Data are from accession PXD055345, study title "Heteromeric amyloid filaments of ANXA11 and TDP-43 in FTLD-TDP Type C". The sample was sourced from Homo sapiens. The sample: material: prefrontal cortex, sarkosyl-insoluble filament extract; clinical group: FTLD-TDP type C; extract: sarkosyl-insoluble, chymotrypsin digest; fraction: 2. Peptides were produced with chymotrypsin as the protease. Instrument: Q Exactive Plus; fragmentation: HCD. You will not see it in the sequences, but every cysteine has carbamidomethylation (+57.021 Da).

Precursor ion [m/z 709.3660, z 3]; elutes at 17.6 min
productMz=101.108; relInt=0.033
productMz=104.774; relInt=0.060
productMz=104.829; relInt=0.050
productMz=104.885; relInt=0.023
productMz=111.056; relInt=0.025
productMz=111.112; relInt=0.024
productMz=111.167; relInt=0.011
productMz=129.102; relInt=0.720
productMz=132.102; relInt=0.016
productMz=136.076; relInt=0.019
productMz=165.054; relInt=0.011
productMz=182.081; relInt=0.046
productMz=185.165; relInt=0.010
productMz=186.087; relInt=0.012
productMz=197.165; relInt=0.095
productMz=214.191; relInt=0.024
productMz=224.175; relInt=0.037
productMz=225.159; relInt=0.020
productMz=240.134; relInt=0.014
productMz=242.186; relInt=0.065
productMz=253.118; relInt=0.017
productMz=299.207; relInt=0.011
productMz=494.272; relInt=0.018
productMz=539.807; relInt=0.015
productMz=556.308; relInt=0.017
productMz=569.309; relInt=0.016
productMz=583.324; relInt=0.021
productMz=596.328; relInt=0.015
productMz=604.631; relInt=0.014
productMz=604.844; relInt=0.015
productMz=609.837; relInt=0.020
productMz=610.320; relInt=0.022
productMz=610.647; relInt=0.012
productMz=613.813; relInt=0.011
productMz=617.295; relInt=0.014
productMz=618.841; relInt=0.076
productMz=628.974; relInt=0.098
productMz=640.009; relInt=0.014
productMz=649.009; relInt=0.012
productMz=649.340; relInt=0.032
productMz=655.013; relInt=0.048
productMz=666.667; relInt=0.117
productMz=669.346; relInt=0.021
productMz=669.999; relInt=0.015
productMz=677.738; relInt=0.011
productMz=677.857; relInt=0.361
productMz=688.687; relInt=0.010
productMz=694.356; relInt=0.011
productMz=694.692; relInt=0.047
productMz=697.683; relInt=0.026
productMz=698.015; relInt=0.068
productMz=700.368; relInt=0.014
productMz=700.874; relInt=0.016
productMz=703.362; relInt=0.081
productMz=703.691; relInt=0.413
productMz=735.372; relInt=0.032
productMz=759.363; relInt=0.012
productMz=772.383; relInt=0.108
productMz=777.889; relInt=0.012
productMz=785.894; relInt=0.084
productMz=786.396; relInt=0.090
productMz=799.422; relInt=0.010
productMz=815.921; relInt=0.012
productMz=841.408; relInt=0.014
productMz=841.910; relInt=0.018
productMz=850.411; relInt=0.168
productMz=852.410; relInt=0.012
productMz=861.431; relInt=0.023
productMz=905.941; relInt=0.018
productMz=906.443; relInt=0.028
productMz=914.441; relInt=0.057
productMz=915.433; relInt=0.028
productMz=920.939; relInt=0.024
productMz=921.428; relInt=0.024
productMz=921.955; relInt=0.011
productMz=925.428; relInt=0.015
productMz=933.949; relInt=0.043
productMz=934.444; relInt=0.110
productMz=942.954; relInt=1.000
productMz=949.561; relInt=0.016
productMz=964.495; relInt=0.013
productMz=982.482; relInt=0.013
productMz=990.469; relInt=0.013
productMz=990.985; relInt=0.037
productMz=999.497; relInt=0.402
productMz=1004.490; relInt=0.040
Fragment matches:
a1	101.108
imm. Y	136.076
y1	182.081
int. GQ	186.087
a2	214.191
b2-18	224.175
b2-17	225.159
b2	242.186
b3	299.207
b5	556.308
y10^2+	613.813
y16^3+	628.974
y17^3+	666.667
y11-17^2+	669.346
y11^2+	677.857
prec-18^3+	703.362
prec-17^3+	703.691
y12^2+	735.372
b7	772.383
y13^2+	785.894
y13^2+ iso1	786.396
y14-18^2+	841.408
y14-17^2+	841.910
y14^2+	850.411
y7-17	906.443
y15^2+	914.441
y16-18^2+	933.949
y16-17^2+	934.444
y16^2+	942.954
b17-17^2+	964.495
y17-17^2+	990.985
y17^2+	999.497
Interpretation: KIGQETDKTTTRNRESVY
How sure: confident, 99%
PTMs: none; Molecular formula: C88H148N28O33; Share of listed intensity explained: 65%; Backbone bonds with an ion: 9 of 17; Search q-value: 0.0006